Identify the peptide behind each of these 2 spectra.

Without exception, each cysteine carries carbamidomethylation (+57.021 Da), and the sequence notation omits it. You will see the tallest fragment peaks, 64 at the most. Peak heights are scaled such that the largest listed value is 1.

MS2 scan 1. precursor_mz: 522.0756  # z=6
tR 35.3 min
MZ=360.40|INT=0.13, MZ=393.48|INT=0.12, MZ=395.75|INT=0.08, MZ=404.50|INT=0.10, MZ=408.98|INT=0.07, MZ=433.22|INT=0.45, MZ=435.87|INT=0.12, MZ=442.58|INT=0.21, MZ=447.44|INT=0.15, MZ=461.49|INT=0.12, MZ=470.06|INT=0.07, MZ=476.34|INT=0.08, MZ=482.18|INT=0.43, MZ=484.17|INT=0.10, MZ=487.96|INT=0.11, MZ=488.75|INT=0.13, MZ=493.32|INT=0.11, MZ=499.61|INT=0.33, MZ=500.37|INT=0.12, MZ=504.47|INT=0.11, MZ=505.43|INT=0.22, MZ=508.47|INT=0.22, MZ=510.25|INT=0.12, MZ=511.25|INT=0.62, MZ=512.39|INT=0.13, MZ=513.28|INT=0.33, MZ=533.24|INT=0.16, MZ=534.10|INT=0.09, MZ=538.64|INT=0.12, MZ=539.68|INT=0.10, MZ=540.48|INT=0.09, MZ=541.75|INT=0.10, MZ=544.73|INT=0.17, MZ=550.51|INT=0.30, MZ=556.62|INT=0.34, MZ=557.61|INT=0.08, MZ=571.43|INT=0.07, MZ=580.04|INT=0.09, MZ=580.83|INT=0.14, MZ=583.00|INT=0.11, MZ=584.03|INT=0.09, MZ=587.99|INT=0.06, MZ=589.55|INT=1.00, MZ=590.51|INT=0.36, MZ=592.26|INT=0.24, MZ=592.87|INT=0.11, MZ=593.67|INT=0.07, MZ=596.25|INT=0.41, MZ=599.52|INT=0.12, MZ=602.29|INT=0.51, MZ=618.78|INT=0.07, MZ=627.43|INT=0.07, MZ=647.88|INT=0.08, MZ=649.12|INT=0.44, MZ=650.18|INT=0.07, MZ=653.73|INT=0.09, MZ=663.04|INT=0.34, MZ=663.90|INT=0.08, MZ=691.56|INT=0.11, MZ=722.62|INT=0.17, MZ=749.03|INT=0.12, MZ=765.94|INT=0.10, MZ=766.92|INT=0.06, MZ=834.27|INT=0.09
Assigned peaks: 511.25 y15^3, 589.55 b11^2, 602.29 y18^3, 627.43 y6-NH3, 649.12 b18^3 or y13^2, 663.04 b12^2, 691.56 b13^2, 722.62 y21^3 or y14^2, 749.03 b14^2, 765.94 y15^2
Ranked matches:
1) HTM(ox)HVGR(me)GGDVFGDTSFLSNHGGSSGSTHR [probable]
Intensity explained: 30%
Residues the ladder does not order: H1-V11, S16-R30

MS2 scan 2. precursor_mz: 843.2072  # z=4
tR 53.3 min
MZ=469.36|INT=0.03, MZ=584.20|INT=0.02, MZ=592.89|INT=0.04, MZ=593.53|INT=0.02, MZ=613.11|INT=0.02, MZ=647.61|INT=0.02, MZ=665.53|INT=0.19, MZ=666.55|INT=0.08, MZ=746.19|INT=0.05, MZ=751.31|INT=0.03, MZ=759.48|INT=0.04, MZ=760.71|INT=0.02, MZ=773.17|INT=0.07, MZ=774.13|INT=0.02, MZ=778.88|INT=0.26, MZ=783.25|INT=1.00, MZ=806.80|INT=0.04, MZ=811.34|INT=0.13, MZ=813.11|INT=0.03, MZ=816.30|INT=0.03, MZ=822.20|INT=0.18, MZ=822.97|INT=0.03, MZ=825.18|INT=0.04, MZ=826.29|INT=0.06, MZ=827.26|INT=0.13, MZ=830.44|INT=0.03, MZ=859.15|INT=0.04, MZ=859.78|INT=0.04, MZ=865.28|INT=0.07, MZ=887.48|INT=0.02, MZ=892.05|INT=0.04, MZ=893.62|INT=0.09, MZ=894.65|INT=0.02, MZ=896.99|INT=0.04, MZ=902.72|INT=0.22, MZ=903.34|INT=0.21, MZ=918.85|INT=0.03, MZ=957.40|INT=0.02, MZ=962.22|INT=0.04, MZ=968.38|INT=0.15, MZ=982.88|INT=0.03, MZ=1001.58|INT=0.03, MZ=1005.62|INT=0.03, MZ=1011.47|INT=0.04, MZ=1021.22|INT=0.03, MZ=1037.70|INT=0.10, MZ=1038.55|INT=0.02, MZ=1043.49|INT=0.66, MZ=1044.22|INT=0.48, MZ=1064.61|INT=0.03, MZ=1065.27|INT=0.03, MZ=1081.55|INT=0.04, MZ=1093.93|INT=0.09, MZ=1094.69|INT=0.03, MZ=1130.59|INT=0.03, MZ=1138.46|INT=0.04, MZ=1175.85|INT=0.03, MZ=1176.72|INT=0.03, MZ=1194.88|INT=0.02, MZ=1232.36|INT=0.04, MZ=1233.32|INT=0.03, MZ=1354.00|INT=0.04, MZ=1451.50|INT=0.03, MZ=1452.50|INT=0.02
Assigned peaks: 665.53 y6, 666.55 y6+i, 778.88 y7, 811.34 b14^2, 893.62 y8, 894.65 y8+i, 902.72 b23^3, 1043.49 y27^3, 1064.61 y18^2, 1093.93 b19^2, 1194.88 y20^2
Ranked matches:
1) (ac)-SIPETQKGVIFYESHGKLEYKDIPVPKPK [secure]
Intensity explained: 32%
Residues the ladder does not order: S1-I2, P3-V9, I10-F11, Y12-S14, H15-E19, Y20-K21, P24-K29

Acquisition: The sample is from Homo sapiens. Sample conditions: material: colon tumour tissue, pooled from 10 patients; clinical group: colorectal cancer stage II and III. Peptides were generated by digestion with trypsin. Instrument used: LTQ Orbitrap Velos. Fragmentation used: CID. Expect fragment mass errors of up to 0.5 m/z.